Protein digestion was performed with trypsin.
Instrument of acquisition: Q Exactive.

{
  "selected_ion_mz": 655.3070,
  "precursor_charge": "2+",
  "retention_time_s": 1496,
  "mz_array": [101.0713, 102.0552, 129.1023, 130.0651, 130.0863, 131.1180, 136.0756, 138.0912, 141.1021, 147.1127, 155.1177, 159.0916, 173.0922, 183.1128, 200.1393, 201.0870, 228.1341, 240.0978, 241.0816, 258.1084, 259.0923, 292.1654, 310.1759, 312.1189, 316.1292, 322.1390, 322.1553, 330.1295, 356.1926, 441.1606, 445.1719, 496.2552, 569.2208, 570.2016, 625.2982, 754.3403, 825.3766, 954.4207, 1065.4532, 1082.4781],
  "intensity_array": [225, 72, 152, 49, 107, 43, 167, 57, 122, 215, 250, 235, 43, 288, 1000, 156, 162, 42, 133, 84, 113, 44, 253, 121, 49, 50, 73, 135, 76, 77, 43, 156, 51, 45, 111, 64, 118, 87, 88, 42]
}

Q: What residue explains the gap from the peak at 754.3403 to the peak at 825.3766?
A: Delta = 71.0363; match: alanine (A) (residue mass 71.0371).

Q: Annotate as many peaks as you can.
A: 147.1127 (y1 +K), 310.1759 (y2 +Y), 496.2552 (y3 +W), 625.2982 (y4 +E), 754.3403 (y5 +E), 825.3766 (y6 +A), 954.4207 (y7 +E), 1082.4781 (y8 +Q), 228.1341 (b2 +NL), 356.1926 (b3 +Q), 129.1023 (y1-H2O), 130.0863 (y1-NH3), 292.1654 (y2-H2O), 1065.4532 (y8-NH3), 200.1393 (a2), 173.0922 (internal EA-CO), 201.0870 (internal EA), 240.0978 (internal QE-H2O), 241.0816 (internal EE-H2O), 258.1084 (internal QE), 259.0923 (internal EE), 312.1189 (internal EAE-H2O), 316.1292 (internal EW), 330.1295 (internal EAE), 445.1719 (internal EEW), 101.0713 (immonium Q), 102.0552 (immonium E), 136.0756 (immonium Y), 159.0916 (immonium W)

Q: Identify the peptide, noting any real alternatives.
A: NLQEAEEWYK (99%)

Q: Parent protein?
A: Vimentin (VIM, F7B5C4), residues 283 to 292 (shared; other genes: 2).

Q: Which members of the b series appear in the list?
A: b2 and b3.

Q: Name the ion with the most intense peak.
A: Assignment for m/z 200.1393: a2, i.e. the first 2 residues (NL), charge 1+, minus CO.